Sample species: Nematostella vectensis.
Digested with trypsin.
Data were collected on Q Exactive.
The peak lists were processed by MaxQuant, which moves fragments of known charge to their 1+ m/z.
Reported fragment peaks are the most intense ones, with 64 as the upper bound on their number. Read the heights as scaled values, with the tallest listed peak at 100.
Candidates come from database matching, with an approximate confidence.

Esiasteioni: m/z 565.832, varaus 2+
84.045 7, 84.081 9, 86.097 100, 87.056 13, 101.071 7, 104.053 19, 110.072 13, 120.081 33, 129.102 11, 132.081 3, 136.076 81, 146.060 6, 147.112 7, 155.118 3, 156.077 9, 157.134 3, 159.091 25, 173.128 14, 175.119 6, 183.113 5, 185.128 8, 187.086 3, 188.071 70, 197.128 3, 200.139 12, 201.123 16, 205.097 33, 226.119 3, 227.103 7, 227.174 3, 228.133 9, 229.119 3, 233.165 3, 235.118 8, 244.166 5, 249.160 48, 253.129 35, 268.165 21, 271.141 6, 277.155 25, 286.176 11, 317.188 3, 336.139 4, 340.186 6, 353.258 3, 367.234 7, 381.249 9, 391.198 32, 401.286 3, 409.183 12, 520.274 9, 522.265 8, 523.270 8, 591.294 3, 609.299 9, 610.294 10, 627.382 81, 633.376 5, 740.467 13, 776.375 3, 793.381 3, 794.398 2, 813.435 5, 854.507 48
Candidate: YLNIPEIIR
How sure: good
Modifications: none; Backbone bonds with an ion: 5 of 8; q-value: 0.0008; Precursor neutral mass: 1129.649 Da; Peptide ends: one end was not made by the enzyme; Order taken from the database: Y1-L2, P5-E6
Identified fragments: 175.119 = y1, 401.286 = y3, 627.382 = y5, 740.467 = y6, 854.507 = y7, 277.155 = b2, 391.198 = b3, 249.160 = a2, 200.139 = LN-CO internal, 227.103 = PE internal, 227.174 = II internal, 228.133 = LN internal, 340.186 = IPE internal, 84.045 = immonium E-H2O, 86.097 = immonium L/I, 87.056 = immonium N, 136.076 = immonium Y